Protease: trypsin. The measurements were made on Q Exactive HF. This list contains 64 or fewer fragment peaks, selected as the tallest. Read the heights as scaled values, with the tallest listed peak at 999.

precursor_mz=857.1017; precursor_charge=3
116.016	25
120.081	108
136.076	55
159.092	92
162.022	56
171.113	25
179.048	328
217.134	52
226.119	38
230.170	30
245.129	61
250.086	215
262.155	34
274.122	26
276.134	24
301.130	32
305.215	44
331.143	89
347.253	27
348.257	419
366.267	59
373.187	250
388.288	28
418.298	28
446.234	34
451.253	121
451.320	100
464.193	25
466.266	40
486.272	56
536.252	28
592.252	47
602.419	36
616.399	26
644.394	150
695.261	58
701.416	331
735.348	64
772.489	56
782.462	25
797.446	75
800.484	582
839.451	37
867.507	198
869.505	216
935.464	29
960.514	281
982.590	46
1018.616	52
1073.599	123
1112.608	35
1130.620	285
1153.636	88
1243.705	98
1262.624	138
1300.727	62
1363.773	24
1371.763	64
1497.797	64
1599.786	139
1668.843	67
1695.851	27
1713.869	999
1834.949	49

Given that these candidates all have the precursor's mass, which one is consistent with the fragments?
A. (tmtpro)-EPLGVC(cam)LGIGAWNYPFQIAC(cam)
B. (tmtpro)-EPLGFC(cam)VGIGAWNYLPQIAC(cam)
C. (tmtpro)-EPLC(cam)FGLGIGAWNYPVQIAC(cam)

Best fit: A

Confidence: 99%
Matched peaks:
179.048 → y1
250.086 → y2
735.348 → y6
644.394 → b3
701.416 → b4
800.484 → b5
960.514 → b6
1073.599 → b7
1130.620 → b8
1243.705 → b9
1300.727 → b10
1371.763 → b11
1834.949 → b14
1112.608 → b8-18
616.399 → a3
772.489 → a5
171.113 → int LG
217.134 → int PF-28
245.129 → int PF
274.122 → int C(cam)L
276.134 → int FQ
301.130 → int WN
331.143 → int C(cam)LG
373.187 → int PFQ
464.193 → int WNY
486.272 → int PFQI
536.252 → int YPFQ
120.081 → imm(F)
136.076 → imm(Y)
159.092 → imm(W)
305.215 → cleaved tag